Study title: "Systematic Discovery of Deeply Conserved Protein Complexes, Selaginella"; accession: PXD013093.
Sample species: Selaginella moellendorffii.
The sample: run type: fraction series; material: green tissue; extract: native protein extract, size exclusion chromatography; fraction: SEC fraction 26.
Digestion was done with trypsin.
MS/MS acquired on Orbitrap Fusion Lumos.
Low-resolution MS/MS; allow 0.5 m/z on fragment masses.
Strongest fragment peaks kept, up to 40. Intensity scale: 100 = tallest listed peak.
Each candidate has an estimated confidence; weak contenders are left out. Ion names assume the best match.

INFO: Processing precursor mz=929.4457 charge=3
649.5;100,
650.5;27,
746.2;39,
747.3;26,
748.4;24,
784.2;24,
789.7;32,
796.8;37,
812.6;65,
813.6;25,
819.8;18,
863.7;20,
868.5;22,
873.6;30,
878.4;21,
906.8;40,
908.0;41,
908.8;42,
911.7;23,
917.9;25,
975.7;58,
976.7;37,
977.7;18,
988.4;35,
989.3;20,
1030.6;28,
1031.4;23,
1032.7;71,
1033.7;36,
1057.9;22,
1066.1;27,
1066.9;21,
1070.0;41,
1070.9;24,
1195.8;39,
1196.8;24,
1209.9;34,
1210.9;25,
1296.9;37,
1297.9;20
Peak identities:
- y5, 649.5
- y8, 1032.7
- y6, 812.6
- y7, 975.7
- b18++, 1070.0
- b16++, 906.8
- y9, 1195.8
- y12++, 746.2
- b11, 1296.9
- b14++, 796.8
- y7 isotope, 976.7
- y8 isotope, 1033.7
- b17++, 988.4
- b10, 1209.9
- y13++, 789.7
- y5 isotope, 650.5
- y6 isotope, 813.6
- b10 isotope, 1210.9
- y9 isotope, 1196.8
- b15++, 878.4
- b11 isotope, 1297.9
Hits:
#1 ALDFNLGW[Dioxidation]FLSPVVYGYYPETM[Oxidation]R	35%
Measured neutral mass: 2785.315 Da